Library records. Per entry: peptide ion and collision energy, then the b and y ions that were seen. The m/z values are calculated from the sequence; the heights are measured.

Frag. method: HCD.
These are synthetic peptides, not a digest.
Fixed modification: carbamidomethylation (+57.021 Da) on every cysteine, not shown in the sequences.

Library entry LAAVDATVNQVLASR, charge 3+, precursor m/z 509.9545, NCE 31
175.119;69 y1
185.128;31 b2
256.166;38 b3
262.151;23 y2
333.188;34 y3
337.203;5 y6^2
355.234;12 b4
394.225;3 y7^2
446.272;100 y4
541.298;8 b6
545.341;41 y5
642.346;10 b7
672.367;3 y13^2
673.399;21 y6
741.414;9 b8
787.442;20 y7
886.510;3 y8
983.516;4 b10
987.558;2 y9

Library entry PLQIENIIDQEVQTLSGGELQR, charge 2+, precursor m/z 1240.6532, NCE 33
175.119;13 y1
211.144;20 b2
303.178;5 y2
339.203;100 b3
416.262;12 y3
452.287;20 b4
545.304;3 y4
581.329;20 b5
602.326;6 y5
659.347;20 y6
695.372;33 b6
746.379;38 y7
808.456;28 b7
859.463;19 y8
921.540;5 b8
960.511;30 y9
1036.567;5 b9
1071.556;7 y19^2
1088.569;31 y10
1164.626;1 b10
1187.638;30 y11
1293.668;3 b11
1316.680;20 y12
1444.739;27 y13
1559.766;41 y14
1672.850;45 y15
1785.934;9 y16
1899.977;10 y17

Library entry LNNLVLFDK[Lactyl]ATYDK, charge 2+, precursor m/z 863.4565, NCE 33
147.113;16 y1
228.134;16 b2
262.140;14 y2
425.203;22 y3
526.251;30 y4
597.288;22 y5
797.404;25 y6
912.431;24 y7
1059.499;56 y8
1172.583;100 y9
1271.652;46 y10
1384.736;9 y11

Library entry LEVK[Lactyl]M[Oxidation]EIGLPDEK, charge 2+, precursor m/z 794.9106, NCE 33
147.113;10 y1
243.134;46 b2
276.155;30 y2
342.202;3 b3
391.182;9 y3
488.235;100 y4
524.255;1 y9^2
542.318;5 b4
601.319;8 y5
624.313;4 y10^2
658.341;36 y6
689.354;4 b5
771.425;12 y7
818.396;4 b6
900.467;15 y8
931.480;1 b7
988.502;2 b8
1047.503;13 y9
1247.619;7 y10
1346.687;3 y11

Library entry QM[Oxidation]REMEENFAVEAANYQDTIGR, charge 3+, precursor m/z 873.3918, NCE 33
175.119;36 y1
232.140;47 y2
345.224;13 y3
426.714;5 y7^2
446.272;36 y4
561.299;37 y5
689.358;43 y6
852.421;49 y7
966.464;87 y8
1037.501;100 y9
1108.538;69 y10
1237.581;70 y11
1336.649;38 y12
1381.588;16 b11
1407.686;6 y13

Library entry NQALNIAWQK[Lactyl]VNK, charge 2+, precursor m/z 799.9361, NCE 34
147.113;12 y1
243.109;100 b2
261.156;21 y2
314.146;74 b3
360.224;15 y3
427.230;11 b4
541.273;6 b5
560.340;30 y4
654.357;6 b6
688.399;20 y5
874.478;32 y6
945.515;53 y7
1058.599;20 y8
1172.642;33 y9
1285.726;24 y10
1356.763;19 y11